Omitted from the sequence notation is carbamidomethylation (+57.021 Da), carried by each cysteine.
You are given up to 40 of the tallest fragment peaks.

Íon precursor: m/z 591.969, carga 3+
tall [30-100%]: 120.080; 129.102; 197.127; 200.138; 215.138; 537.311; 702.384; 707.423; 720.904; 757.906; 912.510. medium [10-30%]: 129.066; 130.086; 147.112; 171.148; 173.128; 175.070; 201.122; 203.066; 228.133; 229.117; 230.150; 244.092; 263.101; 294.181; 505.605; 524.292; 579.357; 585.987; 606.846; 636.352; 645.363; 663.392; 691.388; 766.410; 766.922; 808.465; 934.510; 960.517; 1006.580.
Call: DSMDLATKPEDLVALR - strong
PTMs: none | Molecular formula: C75H128N20O27S | Monoisotopic mass: 1772.8978 Da | Protein match: PRotein arginine MethylTransferase (prmt-9, O02325) | Taxon: Caenorhabditis elegans | Neutral mass: 1772.885 Da | Order not shown by the fragments: D1-S2, A6-K8, P9-R16
Fragment assignments: 175.070 a(2), 203.066 b(2), 606.846 y(11)²⁺, 663.392 y(12)²⁺, 720.904 y(13)²⁺, 912.510 y(8)

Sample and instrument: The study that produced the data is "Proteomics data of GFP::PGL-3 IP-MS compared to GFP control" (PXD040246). Sample from Caenorhabditis elegans. Experimental condition: material: embryos; treatment: heat stress (26 °C); extract: GFP-Trap immunoprecipitation. Digestion of the proteins employed trypsin. Run on Orbitrap Exploris 480, fragmented with HCD.